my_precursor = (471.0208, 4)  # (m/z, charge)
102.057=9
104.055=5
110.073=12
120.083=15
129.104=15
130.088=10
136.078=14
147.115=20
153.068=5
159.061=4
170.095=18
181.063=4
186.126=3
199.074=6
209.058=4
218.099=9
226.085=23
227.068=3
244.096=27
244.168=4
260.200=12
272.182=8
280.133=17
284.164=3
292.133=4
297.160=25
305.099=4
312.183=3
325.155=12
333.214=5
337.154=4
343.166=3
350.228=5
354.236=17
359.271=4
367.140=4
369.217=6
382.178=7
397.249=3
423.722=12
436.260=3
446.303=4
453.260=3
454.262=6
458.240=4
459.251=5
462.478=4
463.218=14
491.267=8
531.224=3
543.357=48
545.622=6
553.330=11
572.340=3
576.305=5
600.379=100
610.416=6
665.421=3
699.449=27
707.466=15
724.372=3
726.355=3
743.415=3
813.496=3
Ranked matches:
1. SRVDVSVHTAKPGMVIGK (confidence 60%)
Observed mass: 1880.054 Da
Fragment matches:
104.055	Imm-M
110.073	Imm-H
130.088	y1-NH3
147.115	y1
458.240	b4
491.267	b9^2+
724.372	b14-H2O^2+
743.415	b7

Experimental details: Conditions of this sample: material: bacterial cells; medium: meat simulation medium; time: exponential growth phase. Digestion enzyme: trypsin. Run on Q Exactive HF-X, fragmented with HCD.